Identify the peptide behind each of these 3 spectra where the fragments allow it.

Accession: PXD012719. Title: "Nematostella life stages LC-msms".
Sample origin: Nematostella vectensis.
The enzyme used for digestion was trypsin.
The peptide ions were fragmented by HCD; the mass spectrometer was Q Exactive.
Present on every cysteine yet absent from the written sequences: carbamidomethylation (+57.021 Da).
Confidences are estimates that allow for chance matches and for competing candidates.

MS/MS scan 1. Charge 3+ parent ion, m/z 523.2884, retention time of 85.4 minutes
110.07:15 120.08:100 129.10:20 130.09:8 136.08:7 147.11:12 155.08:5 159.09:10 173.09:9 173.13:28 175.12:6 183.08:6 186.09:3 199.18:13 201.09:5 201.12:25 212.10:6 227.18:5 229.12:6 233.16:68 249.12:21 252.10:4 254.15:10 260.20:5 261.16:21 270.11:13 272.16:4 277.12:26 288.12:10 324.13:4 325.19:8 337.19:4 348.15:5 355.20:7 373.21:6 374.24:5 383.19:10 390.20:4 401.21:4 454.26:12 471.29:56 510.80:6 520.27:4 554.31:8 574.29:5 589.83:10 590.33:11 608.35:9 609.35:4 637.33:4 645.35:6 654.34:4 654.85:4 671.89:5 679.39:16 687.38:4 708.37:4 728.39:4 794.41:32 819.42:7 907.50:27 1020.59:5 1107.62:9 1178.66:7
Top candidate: IFEASLLDAHPNLK, probability 75%
Labelled peaks: 120.08: immonium F, 233.16: a2, 471.29: y4, 794.41: y7, 173.13: int(SL-CO), 907.50: y8, 277.12: int(FE), 201.12: int(SL), 261.16: b2, 249.12: int(FE-CO), 129.10: y1-H2O, 679.39: y6, 110.07: immonium H, 270.11: int(EAS-H2O), 199.18: int(LL-CO), 454.26: y8(2+), 147.11: y1, 590.33: y11(2+) 13C, 254.15: int(ASL-H2O), 589.83: y11(2+), 288.12: int(EAS), 1107.62: y10, 173.09: int(EA-CO), 608.35: y5, 554.31: y10(2+), 130.09: y1-NH3, 325.19: int(PNL), 1178.66: y11, 183.08: int(EA-H2O), 645.35: y12-H2O(2+), 510.80: y9(2+), 212.10: int(PN), 229.12: int(LD), 260.20: y2, 201.09: int(EA), 227.18: int(LL), 1020.59: y9, 348.15: int(FEA), 374.24: y3, 324.13: int(DAH), 272.16: int(ASL), 390.20: b3, 401.21: int(EASL)

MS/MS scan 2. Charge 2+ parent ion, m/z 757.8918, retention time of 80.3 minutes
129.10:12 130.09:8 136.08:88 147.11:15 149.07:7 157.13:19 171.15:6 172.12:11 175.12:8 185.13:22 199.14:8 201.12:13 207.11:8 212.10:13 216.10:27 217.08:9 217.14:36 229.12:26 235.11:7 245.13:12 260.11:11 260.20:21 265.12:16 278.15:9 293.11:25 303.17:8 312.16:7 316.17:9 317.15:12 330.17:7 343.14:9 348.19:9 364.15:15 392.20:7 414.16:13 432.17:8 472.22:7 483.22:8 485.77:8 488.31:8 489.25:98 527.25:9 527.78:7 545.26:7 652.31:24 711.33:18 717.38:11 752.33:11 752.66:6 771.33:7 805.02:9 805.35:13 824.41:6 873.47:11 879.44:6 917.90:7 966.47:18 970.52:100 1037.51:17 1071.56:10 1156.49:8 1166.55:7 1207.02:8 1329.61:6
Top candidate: IDTNTPGVNDLDLK, probability 75%
Labelled peaks: 970.52: y9, 229.12: b2, 260.20: y2, 147.11: y1, 201.12: a2, 317.15: int(TNT), 129.10: y1-H2O, 717.38: y6, 873.47: y8, 1071.56: y10, 527.25: b5-H2O, 432.17: int(DTNT), 485.77: y9(2+), 130.09: y1-NH3, 488.31: y4, 483.22: int(PGVND), 545.26: b5, 330.17: b3, 312.16: b3-H2O

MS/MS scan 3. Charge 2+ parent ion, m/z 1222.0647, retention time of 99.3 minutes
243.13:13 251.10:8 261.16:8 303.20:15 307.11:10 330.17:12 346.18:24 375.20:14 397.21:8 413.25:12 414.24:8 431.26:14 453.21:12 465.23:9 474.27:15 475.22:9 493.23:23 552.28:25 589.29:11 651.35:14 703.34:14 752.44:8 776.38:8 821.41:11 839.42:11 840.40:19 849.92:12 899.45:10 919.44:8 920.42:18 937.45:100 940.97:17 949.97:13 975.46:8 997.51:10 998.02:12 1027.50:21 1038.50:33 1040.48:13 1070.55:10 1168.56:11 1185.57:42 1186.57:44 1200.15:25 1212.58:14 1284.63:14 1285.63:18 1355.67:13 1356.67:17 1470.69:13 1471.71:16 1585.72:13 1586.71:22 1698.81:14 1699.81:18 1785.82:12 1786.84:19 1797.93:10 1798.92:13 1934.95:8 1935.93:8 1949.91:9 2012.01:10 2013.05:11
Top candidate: YSLEYSLDDATFTPHNDVNNK, probability 75%
Labelled peaks: 937.45: y8, 1186.57: y10 13C, 1185.57: y10, 1038.50: y9, 346.18: b3-H2O, 493.23: b4, 1586.71: b14-H2O 13C, 840.40: y7, 920.42: y8-NH3, 474.27: y4, 703.34: y6, 375.20: y3, 1585.72: b14-H2O, 330.17: int(SLE), 589.29: y5, 465.23: a4, 475.22: b4-H2O, 919.44: y8-H2O, 261.16: y2, 251.10: b2